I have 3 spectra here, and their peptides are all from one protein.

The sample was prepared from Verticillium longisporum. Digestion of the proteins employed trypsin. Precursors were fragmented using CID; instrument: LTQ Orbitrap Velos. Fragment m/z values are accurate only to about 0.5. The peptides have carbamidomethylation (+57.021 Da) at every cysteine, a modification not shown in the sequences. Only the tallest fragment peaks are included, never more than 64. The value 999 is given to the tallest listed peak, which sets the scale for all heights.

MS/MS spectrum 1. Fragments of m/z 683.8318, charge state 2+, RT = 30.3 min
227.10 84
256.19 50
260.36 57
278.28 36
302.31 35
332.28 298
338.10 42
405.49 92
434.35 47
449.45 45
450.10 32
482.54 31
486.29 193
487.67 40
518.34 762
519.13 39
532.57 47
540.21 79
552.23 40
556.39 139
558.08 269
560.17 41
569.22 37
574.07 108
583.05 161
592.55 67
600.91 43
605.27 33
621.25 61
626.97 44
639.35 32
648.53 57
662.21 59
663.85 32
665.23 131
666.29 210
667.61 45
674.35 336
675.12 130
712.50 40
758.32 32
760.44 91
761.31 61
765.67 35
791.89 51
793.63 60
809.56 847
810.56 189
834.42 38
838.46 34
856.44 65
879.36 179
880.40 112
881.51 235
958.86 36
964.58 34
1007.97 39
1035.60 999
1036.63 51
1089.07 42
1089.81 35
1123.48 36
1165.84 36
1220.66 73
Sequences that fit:
1) MAEPEPPEPELK 99%
Identified fragments:
ion	m/z
y2	260.36
b3	332.28
y7++	405.49
y4	486.29
y9++	518.34
b5-H2O	540.21
y10-H2O++	574.07
y10++	583.05
p-H2O++	674.35
y6	712.50
y7	809.56
y7 iso1	810.56
b8	881.51
y9	1035.60
y9 iso1	1036.63
b11	1220.66

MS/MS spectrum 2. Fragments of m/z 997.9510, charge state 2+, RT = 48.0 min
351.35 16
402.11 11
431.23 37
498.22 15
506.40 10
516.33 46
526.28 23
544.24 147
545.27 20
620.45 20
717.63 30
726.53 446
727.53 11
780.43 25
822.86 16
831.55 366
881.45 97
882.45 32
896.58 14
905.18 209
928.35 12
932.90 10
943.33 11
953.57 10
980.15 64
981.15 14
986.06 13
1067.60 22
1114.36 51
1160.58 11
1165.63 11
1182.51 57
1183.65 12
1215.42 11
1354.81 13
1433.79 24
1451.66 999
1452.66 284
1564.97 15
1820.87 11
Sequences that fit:
1) ADFPIPGDDSVTCNSLMR 99%
Identified fragments:
ion	m/z
b4	431.23
y4	506.40
a5	516.33
b5-H2O	526.28
b5	544.24
b5 iso1	545.27
y5	620.45
y13-H2O++	717.63
y13++	726.53
y6	780.43
y15++	831.55
y7	881.45
y7 iso1	882.45
y16++	905.18
y9	1067.60
b11	1114.36
y10	1182.51
y10 iso1	1183.65
y13-H2O	1433.79
y13	1451.66
y13 iso1	1452.66
b17	1820.87

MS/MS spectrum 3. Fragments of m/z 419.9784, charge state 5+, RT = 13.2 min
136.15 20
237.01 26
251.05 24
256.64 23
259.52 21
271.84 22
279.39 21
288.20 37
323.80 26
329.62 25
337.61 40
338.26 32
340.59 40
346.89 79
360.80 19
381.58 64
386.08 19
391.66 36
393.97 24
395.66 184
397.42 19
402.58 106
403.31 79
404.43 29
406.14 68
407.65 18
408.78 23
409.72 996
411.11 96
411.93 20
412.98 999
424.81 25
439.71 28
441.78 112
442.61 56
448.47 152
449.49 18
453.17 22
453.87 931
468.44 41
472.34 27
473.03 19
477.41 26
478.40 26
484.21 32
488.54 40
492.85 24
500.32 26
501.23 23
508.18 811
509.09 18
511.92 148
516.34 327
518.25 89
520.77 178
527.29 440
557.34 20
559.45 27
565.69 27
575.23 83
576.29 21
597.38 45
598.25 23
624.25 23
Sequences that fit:
1) QCNDGYSHHDVHNEQQK 99%
Identified fragments:
ion	m/z
imm. Y	136.15
y7++	441.78
y11+++	453.87
y12+++	508.18
b4	518.25
y13+++	527.29
b5	575.23
b5 iso1	576.29

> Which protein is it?
Uncharacterized protein (BN1708_006457, A0A0G4LF08).

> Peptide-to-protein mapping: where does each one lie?
MAEPEPPEPELK (566-577), QCNDGYSHHDVHNEQQK (582-598), ADFPIPGDDSVTCNSLMR (655-672).

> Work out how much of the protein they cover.
The peptides include 47 of the 702 residues of the protein (7%).